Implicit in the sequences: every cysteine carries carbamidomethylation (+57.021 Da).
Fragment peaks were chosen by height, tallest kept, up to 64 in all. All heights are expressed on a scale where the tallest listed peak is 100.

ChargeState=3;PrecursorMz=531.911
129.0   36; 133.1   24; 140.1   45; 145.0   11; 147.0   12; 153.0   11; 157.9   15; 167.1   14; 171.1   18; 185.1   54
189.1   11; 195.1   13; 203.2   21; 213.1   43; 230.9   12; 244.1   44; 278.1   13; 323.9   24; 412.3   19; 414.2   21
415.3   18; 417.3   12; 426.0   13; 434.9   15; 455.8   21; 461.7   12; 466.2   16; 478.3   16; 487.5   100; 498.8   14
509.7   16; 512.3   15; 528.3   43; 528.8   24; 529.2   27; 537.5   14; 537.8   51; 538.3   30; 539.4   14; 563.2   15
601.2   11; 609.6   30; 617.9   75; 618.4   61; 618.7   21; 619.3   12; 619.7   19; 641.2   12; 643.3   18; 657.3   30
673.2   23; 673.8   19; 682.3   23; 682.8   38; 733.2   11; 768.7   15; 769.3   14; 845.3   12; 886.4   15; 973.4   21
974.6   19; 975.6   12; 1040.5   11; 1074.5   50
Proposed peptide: ETECTSTQERQPK
Estimated confidence: 99%
Modifications: only the fixed ones
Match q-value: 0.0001
Source protein: Neutrophilic granule protein (Ngp, O08692)
Measured neutral mass: 1592.711 Da
Stretches of unproven order: E1-T2, T7-Q8, R10-Q11
Fragment annotation: y1-18 129.0, y1 147.0, b2-18 213.1, y2 244.1, y8(2+) 487.5, y4 528.3, y9(2+) 537.8, y10(2+) 617.9, y5 657.3, y11(2+) 682.8, y7 886.4, y8 973.4, y9 1074.5

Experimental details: Organism: Mus musculus. Protein digestion was performed with trypsin. MS2 resolution: low (0.5 m/z tolerance).